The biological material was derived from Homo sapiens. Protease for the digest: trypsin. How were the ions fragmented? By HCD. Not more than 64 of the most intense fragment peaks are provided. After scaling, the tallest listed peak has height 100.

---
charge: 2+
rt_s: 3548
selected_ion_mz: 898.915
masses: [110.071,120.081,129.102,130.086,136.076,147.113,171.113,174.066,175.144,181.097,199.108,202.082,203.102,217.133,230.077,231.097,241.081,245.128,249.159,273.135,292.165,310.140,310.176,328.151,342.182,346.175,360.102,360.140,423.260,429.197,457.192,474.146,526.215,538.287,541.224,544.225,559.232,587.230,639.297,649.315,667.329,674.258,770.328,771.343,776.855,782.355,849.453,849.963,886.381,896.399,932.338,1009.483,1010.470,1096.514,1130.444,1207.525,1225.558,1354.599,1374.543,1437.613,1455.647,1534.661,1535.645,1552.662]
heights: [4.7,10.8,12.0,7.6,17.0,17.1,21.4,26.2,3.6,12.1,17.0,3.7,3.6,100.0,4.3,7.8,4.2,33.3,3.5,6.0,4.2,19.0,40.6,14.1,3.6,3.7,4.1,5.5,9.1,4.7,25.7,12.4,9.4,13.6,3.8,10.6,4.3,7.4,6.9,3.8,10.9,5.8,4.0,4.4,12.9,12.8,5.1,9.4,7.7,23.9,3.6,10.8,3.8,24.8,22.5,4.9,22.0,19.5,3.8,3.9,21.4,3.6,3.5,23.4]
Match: PFPTEESINDEDIYK
Certainty: near certain, 99%
Modifications: none | Molecular formula: C80H117N17O30 | Source protein: Guanine nucleotide exchange factor VAV3 (VAV3, Q9UKW4) | Protein positions: 128-142 | Species: Homo sapiens | Measured neutral mass: 1795.815 Da | Order not fixed by the main ion series: P1-F2
Interpreted peaks: y1+ = 147.11; y2+ = 310.18; y3+ = 423.26; y4+ = 538.29; y5+ = 667.33; y6+ = 782.36; y7+ = 896.40; y8+ = 1009.48; y9+ = 1096.51; y10+ = 1225.56; y11+ = 1354.60; y12+ = 1455.65; y13++ = 776.86; b2+ = 245.13; b3+ = 342.18; y1-H2O+ = 129.10; y1-NH3+ = 130.09; y2-H2O+ = 292.17; y5-H2O+ = 649.32; b7-H2O+ = 770.33; a2+ = 217.13; internal-PT-CO = 171.11; internal-PT-H2O = 181.10; internal-PT = 199.11; internal-ND-CO = 202.08; internal-TE-CO = 203.10; internal-ND = 230.08; internal-TE = 231.10; internal-PTE-H2O = 310.14; internal-PTE = 328.15; internal-FPT = 346.18; internal-DED = 360.10; internal-TEE = 360.14; internal-PTEE = 457.19; internal-NDED = 474.15; internal-PTEES = 544.23; imm(F) = 120.08; imm(Y) = 136.08